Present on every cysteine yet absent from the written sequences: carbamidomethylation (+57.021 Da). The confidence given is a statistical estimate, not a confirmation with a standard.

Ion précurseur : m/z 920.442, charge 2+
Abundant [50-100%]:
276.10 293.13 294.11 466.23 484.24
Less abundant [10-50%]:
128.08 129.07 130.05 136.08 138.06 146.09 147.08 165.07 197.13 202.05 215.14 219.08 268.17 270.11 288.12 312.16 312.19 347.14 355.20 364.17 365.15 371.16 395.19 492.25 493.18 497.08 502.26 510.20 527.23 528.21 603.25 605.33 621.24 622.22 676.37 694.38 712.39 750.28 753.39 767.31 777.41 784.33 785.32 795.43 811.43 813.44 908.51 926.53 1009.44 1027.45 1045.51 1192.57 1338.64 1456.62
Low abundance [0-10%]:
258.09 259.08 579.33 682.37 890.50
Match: LTASEPLTLEQEYAM(+15.99)Q
Probability correct: 99%
Mods: oxidation on M15
Calculated mass: 1838.8608 Da
Matched intensity: 58%
Bonds covered: 10 of 15
From protein: Alpha/beta-tubulin-N-acetyltransferase 9 (NAT9, Q9BTE0)
Order not fixed by the main ion series: L1-T2, A3-E5, P6-L7, Q11-E12
Fragment ions: 147.08 (y1) | 294.11 (y2) | 365.15 (y3) | 528.21 (y4) | 785.32 (y6) | 1027.45 (y8) | 1338.64 (y11) | 215.14 (b2) | 502.26 (b5) | 712.39 (b7) | 813.44 (b8) | 926.53 (b9) | 129.07 (y1-H2O) | 130.05 (y1-NH3) | 276.10 (y2-H2O) | 347.14 (y3-H2O) | 510.20 (y4-H2O) | 767.31 (y6-H2O) | 1009.44 (y8-H2O) | 197.13 (b2-H2O) | 268.17 (b3-H2O) | 355.20 (b4-H2O) | 484.24 (b5-H2O) | 694.38 (b7-H2O) | 795.43 (b8-H2O) | 908.51 (b9-H2O) | 219.08 (int. AM(+15.99)) | 270.11 (int. ASE-H2O) | 288.12 (int. ASE) | 312.19 (int. PLT) | 136.08 (imm Y)

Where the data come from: Taxonomy: Homo sapiens. How were the ions fragmented? By HCD.